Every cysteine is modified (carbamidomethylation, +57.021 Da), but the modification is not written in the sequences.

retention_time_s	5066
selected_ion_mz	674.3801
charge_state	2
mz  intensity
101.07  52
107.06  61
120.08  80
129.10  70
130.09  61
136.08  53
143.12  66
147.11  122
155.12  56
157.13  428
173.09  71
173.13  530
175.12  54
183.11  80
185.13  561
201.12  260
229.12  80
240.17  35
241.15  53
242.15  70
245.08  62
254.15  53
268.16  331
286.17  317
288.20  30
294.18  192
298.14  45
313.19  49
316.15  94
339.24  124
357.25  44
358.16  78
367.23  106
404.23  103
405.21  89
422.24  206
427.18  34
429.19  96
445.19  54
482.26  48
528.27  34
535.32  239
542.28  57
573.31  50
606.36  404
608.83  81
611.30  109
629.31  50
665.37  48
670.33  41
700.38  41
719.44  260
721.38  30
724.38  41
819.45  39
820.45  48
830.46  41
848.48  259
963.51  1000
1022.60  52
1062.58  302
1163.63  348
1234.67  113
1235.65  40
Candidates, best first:
#1 LATVDEIALQFK (prob. 0.99)
Calculated mass: 1346.7446 Da; Precursor mass error: +0.8 ppm; Share of listed intensity explained: 87%; Bonds covered: 11 of 11; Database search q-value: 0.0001; Taxon: Marchantia polymorpha; Precursor neutral mass: 1346.746 Da; Order not shown by the fragments: none
Fragment assignments:
imm(Q)	101.07
imm(F)	120.08
y1-18	129.10
y1-17	130.09
y1	147.11
a2	157.13
AT internal	173.09
TV-28 internal	173.13
TV-18 internal	183.11
b2	185.13
TV internal	201.12
LQ internal	242.15
DE internal	245.08
b3-18	268.16
b3	286.17
y2	294.18
TVD-18 internal	298.14
ALQ internal	313.19
TVD internal	316.15
DEI internal	358.16
b4-18	367.23
y3-18	404.23
y3-17	405.21
y3	422.24
DEIA internal	429.19
TVDE internal	445.19
y8^2	482.26
y4	535.32
y10-18^2	573.31
y5	606.36
y11-18^2	608.83
b6-18	611.30
b6	629.31
precursor-18^2	665.37
y6	719.44
b7-18	724.38
y7	848.48
y8	963.51
y9	1062.58
y10	1163.63
y11	1234.67

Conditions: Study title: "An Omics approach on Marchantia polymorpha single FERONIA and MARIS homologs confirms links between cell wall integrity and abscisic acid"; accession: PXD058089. Source organism: Marchantia polymorpha. The sample: run type: fraction series; material: thallus with rhizoids; pooled conditions: Tak-1, Tak-2, Mpfer-1, Mpmri-1; extract: strong cation exchange fractionation; fraction: SCX fraction 6. The digestion used trypsin. The instrument in this experiment was Q Exactive Plus; ions were fragmented by HCD.